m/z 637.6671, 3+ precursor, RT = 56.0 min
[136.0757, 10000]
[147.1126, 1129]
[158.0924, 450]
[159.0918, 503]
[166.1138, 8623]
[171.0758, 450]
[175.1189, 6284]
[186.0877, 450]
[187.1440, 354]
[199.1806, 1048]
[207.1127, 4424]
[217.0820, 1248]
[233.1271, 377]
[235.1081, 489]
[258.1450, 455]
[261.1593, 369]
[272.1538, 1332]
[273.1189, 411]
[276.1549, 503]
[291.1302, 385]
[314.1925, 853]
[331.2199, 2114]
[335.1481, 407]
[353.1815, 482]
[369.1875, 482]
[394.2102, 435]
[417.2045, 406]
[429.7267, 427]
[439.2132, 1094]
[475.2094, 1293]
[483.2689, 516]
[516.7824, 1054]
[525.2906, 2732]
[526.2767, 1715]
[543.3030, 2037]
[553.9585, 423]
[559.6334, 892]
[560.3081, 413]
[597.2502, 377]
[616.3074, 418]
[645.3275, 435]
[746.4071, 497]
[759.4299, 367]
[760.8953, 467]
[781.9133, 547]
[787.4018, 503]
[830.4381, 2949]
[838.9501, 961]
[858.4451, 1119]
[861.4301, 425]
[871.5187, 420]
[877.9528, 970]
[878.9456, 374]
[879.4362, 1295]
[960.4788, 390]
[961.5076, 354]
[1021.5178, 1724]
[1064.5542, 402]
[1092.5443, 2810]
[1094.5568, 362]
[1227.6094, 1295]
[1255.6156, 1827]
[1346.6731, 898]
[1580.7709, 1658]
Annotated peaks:
175.1189,y1
331.2199,y2
166.1138,y2^2+
543.3030,y4
272.1538,y4^2+
516.7824,y9^2+
838.9501,y14^2+
559.6334,y14^3+
235.1081,b2
879.4362,b7
1021.5178,b9
1092.5443,b10
1255.6156,b11
1580.7709,b14
158.0924,y1-NH3
314.1925,y2-NH3
525.2906,y4-H2O
526.2767,y4-NH3
781.9133,y13-NH3^2+
830.4381,y14-NH3^2+
746.4071,b6-H2O
861.4301,b7-H2O
207.1127,a2
1064.5542,a10
1227.6094,a11
369.1875,int. PDR
136.0757,imm. Y
Leading candidate: AYPYRIDAAAYIPDRR
Confidence: 0.99
Modified residues: none
Chemical formula: C87H131N25O24
Calculated mass: 1909.9799 Da
Mass error: -0.2 ppm
Cleavages seen: 8 of 15
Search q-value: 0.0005
Organism: Dreissena polymorpha
Residues whose order the peaks leave open: A1-Y2, P3-D7, P13-D14

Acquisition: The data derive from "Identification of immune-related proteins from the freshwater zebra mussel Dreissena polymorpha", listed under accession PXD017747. The biological source of the sample is Dreissena polymorpha. Peptides were generated by digestion with trypsin. Instrument for these spectra: Q Exactive HF.